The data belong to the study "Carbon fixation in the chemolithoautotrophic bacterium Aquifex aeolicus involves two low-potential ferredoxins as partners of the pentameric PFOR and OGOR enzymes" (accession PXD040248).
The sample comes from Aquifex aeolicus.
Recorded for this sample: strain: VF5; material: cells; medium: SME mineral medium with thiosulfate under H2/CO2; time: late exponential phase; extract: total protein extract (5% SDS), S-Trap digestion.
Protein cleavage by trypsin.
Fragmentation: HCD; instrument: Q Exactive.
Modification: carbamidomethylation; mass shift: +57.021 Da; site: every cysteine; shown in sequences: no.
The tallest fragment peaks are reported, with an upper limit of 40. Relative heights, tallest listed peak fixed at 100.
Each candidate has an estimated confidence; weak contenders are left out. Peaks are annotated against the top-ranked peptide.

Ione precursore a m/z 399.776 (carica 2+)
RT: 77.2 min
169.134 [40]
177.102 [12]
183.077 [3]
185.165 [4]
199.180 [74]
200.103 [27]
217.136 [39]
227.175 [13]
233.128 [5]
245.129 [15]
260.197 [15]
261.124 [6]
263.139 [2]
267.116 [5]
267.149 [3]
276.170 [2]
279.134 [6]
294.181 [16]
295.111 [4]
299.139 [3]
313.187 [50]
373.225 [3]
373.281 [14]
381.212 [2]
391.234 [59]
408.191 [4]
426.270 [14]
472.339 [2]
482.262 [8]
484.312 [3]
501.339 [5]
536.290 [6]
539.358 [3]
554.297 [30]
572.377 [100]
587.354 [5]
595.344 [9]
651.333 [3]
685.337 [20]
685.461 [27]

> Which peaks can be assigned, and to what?
260.197 = y2 +IK, 373.281 = y3 +L, 501.339 = y4 +Q, 572.377 = y5 +A, 685.461 = y6 +I, 227.175 = b2 +LI, 426.270 = b4 +AQ, 539.358 = b5 +L, 484.312 = y4-NH3, 199.180 = a2, 200.103 = int(AQ), 313.187 = int(IAQ)

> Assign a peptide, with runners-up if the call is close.
LIAQLIK (99%)

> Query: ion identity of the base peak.
The peak at m/z 572.377 comes from y5, that is, the last 5 residues (AQLIK), charge 1+.